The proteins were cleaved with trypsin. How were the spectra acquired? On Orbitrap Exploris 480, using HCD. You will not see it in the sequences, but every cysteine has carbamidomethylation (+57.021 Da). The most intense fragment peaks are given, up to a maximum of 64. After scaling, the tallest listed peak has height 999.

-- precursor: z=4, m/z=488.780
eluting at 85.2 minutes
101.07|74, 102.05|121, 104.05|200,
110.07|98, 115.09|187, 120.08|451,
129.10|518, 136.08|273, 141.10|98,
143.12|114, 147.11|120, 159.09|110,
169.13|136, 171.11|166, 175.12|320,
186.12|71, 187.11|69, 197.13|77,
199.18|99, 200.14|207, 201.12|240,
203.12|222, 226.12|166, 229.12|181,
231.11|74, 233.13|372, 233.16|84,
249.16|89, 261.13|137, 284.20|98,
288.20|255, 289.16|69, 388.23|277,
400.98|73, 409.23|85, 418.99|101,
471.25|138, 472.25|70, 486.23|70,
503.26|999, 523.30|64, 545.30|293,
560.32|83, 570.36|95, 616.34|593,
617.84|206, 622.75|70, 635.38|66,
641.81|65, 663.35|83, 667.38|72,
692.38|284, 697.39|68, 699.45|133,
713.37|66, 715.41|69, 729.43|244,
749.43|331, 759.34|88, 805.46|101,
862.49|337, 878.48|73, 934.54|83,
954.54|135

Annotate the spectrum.
y(1) +R at 175.12, y(2) +N at 289.16, y(3) +V at 388.23, y(4) +D at 503.26, y(5) +L at 616.34, y(6) +L at 729.43, y(8) +PQ at 954.54, y(12)^2+ at 697.39, b(2) +M[Oxidation]L at 261.13, y(4)-NH3 at 486.23, b(2)-CH4SO at 197.13, a(2) at 233.13, internal LGL at 284.20, imm(Q) at 101.07, imm(M) at 104.05

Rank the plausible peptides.
M[Oxidation]LGLKPDKVPQLLDVNR (prob. 0.99)

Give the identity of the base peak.
The ion observed at m/z 503.26 is y(4). It represents the last 4 residues (DVNR), charge 1+.

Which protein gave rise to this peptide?
Phenylalanine-4-hydroxylase (phhA, Q1MI56, Rhizobium johnstonii), residues 53 to 69; number of other genes with the same peptide: 11.

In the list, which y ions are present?
y1, y2, y3, y4, y5, y6, y8 and y12.

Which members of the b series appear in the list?
b2.